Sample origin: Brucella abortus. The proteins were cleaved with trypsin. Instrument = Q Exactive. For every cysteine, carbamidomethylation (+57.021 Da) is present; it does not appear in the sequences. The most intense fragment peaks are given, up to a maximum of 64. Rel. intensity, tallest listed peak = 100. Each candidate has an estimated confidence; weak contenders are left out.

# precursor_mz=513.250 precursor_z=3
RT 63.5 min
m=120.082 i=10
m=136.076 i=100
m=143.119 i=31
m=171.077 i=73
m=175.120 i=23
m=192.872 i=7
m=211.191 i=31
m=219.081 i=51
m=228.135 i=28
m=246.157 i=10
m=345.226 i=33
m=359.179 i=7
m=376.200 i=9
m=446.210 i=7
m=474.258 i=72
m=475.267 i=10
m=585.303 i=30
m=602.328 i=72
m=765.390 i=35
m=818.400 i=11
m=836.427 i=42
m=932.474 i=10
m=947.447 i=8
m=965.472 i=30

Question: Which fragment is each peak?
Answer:
136.076 imm Y
175.120 y1
219.081 a2
228.135 internal GGL
246.157 y2
345.226 y3
359.179 internal MGGL
585.303 y5-NH3
602.328 y5
765.390 y6
836.427 y7
965.472 y8

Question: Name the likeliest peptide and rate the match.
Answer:
* DMGGLVEAYQEVAR (confidence 99%)